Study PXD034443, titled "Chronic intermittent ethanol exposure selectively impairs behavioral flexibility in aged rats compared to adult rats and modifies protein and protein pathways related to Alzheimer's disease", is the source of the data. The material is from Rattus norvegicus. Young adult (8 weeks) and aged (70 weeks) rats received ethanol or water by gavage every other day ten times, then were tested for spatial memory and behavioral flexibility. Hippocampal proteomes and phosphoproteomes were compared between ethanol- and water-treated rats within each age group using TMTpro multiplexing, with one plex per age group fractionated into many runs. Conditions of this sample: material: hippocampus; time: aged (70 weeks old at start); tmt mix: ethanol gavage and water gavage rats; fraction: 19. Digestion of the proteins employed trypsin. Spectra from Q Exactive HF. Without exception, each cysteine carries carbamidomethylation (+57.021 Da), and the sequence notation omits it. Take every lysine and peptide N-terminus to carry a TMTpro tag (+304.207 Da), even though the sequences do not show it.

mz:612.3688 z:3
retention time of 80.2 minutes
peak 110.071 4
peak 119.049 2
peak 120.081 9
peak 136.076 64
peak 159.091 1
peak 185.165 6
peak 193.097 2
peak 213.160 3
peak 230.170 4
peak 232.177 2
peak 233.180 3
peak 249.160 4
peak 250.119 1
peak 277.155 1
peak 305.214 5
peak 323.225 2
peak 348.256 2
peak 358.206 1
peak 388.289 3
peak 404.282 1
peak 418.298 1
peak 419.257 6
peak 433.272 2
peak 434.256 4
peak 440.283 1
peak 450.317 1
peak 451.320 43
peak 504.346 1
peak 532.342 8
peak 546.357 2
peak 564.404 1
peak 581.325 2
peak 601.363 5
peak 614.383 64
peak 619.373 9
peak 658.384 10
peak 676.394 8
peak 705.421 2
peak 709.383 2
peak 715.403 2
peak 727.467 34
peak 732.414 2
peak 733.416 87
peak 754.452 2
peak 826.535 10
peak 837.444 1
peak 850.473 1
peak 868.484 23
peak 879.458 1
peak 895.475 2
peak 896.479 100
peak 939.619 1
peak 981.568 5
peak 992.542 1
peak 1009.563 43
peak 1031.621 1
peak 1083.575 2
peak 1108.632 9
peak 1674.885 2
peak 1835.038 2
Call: NLSGGYLVLYK (0.99)
Mass error: -0.2 ppm
Matched intensity: 89%
Bond coverage: 10 of 10
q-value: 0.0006
From protein: Dual E2 ubiquitin-conjugating enzyme/E3 ubiquitin-protein ligase BIRC6 (Birc6, A0A0G2JZ53)
Organism: Rattus norvegicus
Measured neutral mass: 1834.085 Da
Residues whose order the peaks leave open: none
Peaks accounted for: 896.479 = b_6, 733.416 = b_5, 614.383 = y_2, 136.076 = imm Y, 1009.563 = b_7, 451.320 = y_1, 727.467 = y_3, 868.484 = a_6, 658.384 = b_4-18, 826.535 = y_4, 1108.632 = b_8, 619.373 = b_3, 532.342 = b_2, 676.394 = b_4, 419.257 = b_1, 185.165 = int(LV-28), 981.568 = a_7, 305.214 = cleaved tag, 601.363 = b_3-18, 249.160 = int(YL-28), 213.160 = int(LV), 715.403 = b_5-18, 705.421 = a_5, 277.155 = int(YL), 879.458 = b_6-17, 939.619 = y_5, 504.346 = a_2, 992.542 = b_7-17